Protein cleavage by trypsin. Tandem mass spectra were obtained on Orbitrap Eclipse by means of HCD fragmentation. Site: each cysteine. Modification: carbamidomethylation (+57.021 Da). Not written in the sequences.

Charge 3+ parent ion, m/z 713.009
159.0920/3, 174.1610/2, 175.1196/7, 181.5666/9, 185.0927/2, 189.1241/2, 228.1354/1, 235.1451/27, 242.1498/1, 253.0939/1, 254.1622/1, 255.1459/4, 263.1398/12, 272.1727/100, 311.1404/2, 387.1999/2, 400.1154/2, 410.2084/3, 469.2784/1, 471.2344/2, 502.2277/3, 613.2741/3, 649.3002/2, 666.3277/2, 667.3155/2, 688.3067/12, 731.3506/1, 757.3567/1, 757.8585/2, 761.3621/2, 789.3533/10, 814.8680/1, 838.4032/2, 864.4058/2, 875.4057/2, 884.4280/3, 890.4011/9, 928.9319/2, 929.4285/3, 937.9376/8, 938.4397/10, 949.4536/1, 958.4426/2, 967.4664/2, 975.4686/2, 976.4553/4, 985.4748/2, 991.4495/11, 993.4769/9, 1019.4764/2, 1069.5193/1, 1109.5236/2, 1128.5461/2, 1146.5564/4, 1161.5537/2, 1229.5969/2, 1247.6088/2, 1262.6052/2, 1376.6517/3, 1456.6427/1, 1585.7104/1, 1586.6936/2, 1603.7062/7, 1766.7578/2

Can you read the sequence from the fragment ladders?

Given a precursor m/z of 713.009 and a charge of 3+, the neutral mass equals 2136.005 Da.

The y ions, taken from the C-terminus, build up from water plus a proton (19.018):
y1 175.1196: +156.1018 = R
y2 272.1727: +97.0531 = P
y3 387.1999: +115.0272 = D
y4 502.2277: +115.0278 = D
y5 688.3067: +186.0790 = W
y6 789.3533: +101.0466 = T
y7 890.4011: +101.0478 = T
y8 991.4495: +101.0484 = T
y 1161.5537: +170.1042 = a gap that could be A + V, or G + L/I
y 1262.6052: +101.0515 = T
y 1376.6517: +114.0465 = N
Delta (MH+ - last y): 760.36 = a gap (residues unknown)

b ions, from the N-terminus, starting at a proton (1.007):
b2 263.1398: +262.1325 = a gap that could be V + Y
b3 410.2084: +147.0686 = F
b 761.3621: +351.1537 = a gap (residues unknown)
b 875.4057: +114.0436 = N
b 976.4553: +101.0496 = T
b 1146.5564: +170.1011 = a gap that could be A + V, or G + L/I
b 1247.6088: +101.0524 = T

Combined: [262.1325 Da]F[351.1537 Da]NT[170.1011 Da]TTTWDDPR. These steps give only the mass of each gap.

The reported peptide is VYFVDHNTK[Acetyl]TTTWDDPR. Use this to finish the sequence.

Gap 262.1325 -> VY (262.132)
Gap 351.1537 -> VDH (351.154)
Gap 170.1011 -> K[Acetyl] (170.106)
Peptide mass: 2135.991 Da (calculated).

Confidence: 99%
Peak identities:
mz,ion
175.1196,y1
272.1727,y2
387.1999,y3
502.2277,y4
688.3067,y5
789.3533,y6
890.4011,y7
991.4495,y8
1161.5537,y9
1262.6052,y10
1376.6517,y11
757.3567,y12 2+
814.8680,y13 2+
864.4058,y14 2+
937.9376,y15 2+
1019.4764,y16 2+
263.1398,b2
410.2084,b3
761.3621,b6
875.4057,b7
976.4553,b8
1146.5564,b9
1247.6088,b10
254.1622,y2-H2O
255.1459,y2-NH3
928.9319,y15-H2O 2+
929.4285,y15-NH3 2+
958.4426,b8-H2O
1128.5461,b9-H2O
1229.5969,b10-H2O
235.1451,a2
253.0939,internal-DH
311.1404,internal-YF
159.0920,imm. W
757.8585,y12 2+ isotope
938.4397,y15 2+ isotope